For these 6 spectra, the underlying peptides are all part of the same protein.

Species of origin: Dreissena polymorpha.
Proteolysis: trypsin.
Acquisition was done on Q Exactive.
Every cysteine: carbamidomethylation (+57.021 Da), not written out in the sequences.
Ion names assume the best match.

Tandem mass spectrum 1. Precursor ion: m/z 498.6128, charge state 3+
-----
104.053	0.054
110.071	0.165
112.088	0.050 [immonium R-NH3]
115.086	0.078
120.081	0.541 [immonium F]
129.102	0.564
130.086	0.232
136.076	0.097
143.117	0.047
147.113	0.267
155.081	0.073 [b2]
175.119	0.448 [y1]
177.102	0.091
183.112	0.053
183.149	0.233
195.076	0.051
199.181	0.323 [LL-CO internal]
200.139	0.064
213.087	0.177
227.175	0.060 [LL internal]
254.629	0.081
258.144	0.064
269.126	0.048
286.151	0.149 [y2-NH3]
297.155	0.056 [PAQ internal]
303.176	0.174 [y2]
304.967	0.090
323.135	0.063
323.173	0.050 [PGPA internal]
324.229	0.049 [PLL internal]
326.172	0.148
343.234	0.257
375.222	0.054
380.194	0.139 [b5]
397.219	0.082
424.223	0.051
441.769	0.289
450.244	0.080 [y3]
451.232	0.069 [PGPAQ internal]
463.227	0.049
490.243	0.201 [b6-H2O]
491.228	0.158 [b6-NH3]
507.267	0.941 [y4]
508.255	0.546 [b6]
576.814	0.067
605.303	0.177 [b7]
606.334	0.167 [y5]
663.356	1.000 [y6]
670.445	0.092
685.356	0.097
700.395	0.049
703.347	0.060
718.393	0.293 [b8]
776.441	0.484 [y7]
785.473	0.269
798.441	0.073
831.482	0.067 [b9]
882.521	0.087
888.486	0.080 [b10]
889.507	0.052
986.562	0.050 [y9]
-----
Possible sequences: {"GPGPAQPLLGVGFQR": "99%"}

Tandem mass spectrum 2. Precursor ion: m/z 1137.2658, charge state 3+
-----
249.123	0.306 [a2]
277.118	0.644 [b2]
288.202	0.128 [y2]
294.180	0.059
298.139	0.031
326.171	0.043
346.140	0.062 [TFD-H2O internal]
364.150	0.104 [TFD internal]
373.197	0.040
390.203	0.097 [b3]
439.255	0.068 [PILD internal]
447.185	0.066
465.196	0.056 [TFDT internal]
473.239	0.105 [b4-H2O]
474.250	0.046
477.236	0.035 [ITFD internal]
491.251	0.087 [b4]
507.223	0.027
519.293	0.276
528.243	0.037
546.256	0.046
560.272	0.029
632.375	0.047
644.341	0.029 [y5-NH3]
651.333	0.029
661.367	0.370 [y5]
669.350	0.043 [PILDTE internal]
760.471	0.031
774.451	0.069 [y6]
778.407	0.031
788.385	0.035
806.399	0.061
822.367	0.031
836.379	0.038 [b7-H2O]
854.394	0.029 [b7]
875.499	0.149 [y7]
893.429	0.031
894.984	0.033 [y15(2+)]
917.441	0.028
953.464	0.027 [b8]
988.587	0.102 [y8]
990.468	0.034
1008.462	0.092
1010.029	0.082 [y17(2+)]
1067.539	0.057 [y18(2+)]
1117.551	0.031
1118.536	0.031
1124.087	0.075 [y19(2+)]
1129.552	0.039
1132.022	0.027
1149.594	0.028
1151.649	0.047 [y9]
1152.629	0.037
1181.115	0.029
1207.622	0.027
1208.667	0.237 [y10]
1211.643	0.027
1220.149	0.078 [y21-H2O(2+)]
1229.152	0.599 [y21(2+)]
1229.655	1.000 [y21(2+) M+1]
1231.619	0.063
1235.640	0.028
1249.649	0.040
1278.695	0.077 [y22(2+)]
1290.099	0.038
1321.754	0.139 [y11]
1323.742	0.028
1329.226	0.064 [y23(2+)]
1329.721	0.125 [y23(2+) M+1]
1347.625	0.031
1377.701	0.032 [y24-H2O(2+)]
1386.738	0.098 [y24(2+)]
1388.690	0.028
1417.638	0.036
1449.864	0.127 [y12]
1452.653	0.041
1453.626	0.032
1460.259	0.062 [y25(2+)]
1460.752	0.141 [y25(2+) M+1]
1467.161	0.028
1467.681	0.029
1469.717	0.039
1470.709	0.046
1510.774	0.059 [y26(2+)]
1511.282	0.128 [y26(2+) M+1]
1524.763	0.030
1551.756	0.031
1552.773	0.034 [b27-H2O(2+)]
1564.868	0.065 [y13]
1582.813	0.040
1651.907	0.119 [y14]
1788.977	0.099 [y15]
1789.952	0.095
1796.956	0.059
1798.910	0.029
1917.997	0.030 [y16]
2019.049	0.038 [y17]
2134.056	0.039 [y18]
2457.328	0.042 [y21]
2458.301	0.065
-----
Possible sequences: {"FEITFDTVPILDTEHSDKLGYITLPFEIR": "90%"}

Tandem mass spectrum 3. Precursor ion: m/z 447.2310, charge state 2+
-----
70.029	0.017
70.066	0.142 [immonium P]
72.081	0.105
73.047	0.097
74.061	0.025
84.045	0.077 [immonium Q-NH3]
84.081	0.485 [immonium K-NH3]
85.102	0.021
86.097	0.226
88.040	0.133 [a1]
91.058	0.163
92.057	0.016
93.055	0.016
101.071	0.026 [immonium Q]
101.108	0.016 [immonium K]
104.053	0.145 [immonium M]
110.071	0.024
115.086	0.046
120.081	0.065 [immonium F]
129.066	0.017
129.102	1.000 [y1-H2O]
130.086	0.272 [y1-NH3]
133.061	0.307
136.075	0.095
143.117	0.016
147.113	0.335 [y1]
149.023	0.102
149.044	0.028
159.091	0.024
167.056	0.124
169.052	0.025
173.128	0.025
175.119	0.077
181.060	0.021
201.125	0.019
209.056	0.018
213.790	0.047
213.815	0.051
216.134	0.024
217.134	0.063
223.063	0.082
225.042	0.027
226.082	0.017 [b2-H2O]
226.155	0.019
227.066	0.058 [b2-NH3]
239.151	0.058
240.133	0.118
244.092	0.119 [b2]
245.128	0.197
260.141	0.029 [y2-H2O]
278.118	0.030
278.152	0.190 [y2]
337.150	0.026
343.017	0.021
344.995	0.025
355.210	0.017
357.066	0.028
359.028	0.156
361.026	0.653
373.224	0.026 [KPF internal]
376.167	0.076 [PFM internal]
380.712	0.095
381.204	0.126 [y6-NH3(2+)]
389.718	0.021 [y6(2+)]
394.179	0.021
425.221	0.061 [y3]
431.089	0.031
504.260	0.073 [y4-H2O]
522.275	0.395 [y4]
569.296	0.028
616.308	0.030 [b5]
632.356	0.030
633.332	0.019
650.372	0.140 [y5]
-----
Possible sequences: {"DQKPFMK": "99%"}

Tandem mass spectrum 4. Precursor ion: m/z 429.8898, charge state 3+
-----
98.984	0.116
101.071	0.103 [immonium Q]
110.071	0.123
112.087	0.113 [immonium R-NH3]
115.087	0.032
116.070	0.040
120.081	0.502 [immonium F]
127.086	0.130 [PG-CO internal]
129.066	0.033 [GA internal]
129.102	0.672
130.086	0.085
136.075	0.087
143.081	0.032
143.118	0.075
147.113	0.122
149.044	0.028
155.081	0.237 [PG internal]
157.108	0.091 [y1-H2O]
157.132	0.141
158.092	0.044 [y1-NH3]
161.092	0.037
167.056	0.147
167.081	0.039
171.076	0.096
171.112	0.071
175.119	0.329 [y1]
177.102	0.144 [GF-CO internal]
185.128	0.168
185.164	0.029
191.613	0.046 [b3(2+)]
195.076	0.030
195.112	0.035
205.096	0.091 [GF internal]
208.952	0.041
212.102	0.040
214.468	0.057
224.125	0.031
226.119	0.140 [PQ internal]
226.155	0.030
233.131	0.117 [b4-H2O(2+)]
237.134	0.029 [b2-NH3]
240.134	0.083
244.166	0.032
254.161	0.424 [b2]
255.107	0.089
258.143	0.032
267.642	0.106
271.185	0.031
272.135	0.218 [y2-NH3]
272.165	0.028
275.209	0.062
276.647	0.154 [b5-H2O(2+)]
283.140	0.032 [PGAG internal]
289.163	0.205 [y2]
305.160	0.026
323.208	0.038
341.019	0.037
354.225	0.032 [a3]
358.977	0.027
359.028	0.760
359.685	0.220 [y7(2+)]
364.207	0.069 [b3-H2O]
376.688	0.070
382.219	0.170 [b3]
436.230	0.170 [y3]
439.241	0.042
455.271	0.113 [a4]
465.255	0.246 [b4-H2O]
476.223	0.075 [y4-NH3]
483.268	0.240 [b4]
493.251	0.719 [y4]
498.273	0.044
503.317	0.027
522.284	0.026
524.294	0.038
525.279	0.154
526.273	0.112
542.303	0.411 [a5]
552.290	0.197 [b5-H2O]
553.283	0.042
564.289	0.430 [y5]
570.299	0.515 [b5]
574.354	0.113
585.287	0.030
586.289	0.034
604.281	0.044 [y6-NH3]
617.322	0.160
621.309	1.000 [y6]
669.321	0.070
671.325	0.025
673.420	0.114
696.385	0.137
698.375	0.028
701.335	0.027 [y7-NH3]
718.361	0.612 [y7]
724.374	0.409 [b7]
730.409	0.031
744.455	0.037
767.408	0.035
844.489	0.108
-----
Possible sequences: {"RPQTSPGAGFNR": "99%"}

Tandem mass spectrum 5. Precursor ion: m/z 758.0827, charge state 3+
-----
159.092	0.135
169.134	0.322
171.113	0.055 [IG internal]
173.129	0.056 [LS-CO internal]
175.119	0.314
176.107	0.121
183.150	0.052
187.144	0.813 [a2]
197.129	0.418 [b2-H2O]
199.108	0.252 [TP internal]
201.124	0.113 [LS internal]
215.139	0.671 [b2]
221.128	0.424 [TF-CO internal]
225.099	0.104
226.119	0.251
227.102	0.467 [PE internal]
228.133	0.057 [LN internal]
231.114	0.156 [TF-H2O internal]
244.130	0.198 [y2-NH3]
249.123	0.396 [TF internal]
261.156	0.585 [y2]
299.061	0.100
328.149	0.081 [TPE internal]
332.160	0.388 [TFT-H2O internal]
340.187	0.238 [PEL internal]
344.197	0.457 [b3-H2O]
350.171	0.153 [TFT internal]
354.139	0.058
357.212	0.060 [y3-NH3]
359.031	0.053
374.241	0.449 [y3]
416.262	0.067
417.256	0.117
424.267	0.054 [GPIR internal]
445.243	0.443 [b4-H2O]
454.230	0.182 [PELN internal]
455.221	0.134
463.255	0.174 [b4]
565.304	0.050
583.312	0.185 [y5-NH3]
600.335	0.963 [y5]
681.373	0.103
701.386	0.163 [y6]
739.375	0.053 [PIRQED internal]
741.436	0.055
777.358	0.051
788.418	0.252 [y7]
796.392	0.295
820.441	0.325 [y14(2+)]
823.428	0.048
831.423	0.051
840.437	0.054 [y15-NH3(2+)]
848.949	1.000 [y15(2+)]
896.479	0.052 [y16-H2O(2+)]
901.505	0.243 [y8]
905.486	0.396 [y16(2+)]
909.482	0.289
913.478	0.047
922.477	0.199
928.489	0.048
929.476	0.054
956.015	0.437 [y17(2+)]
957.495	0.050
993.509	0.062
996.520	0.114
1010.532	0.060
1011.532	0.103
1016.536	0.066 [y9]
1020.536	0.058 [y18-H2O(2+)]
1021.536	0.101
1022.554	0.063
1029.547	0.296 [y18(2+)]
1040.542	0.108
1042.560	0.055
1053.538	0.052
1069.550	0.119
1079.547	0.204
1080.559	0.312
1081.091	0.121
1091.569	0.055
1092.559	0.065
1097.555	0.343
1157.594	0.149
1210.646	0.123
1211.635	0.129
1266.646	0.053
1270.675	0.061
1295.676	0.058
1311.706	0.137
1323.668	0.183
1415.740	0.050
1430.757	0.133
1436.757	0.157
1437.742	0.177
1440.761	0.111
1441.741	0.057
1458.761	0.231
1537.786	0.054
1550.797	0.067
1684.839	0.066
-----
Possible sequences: {"ITFTIGPIRQEDLSTPELNK": "90%"}

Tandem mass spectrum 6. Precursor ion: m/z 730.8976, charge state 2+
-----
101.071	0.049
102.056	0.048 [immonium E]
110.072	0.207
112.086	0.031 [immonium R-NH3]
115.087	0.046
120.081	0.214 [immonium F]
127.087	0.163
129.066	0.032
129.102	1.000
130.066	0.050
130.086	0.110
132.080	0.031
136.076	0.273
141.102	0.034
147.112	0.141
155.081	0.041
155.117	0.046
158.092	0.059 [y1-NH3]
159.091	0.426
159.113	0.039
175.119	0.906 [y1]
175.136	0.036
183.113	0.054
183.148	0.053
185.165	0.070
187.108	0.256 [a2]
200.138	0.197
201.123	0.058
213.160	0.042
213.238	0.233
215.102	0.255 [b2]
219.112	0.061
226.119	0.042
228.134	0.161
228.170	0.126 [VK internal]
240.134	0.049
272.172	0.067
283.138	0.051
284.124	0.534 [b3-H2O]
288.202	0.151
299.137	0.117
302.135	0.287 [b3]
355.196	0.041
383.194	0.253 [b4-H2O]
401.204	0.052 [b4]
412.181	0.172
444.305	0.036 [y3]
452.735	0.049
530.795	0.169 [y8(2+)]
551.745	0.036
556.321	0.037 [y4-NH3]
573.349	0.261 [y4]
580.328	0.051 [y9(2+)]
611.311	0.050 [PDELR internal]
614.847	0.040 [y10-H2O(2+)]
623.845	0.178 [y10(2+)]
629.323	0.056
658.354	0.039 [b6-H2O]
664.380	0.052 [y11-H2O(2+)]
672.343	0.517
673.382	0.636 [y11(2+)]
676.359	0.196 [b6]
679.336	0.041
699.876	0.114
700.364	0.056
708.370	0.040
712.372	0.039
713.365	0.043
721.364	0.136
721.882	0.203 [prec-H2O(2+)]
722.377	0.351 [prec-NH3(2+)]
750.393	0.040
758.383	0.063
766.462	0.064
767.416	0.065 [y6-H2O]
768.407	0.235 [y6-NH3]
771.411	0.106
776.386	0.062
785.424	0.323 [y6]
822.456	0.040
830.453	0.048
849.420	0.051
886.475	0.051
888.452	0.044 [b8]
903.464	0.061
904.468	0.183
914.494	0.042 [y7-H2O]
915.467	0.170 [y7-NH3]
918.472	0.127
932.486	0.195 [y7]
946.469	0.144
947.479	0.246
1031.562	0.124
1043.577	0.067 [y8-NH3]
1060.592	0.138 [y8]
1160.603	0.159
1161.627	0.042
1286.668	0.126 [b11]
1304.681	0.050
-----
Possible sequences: {"DVSVKFPDELRR": "99%"}

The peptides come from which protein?
Uncharacterized protein (DPMN_034226, A0A9D4M8K8).

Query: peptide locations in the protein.
ITFTIGPIRQEDLSTPELNK (6-25), FEITFDTVPILDTEHSDKLGYITLPFEIR (33-61), DVSVKFPDELRR (83-94), DQKPFMK (206-212), RPQTSPGAGFNR (214-225), GPGPAQPLLGVGFQR (226-240).

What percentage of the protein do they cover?
covered=95; length=341 residues; coverage=28%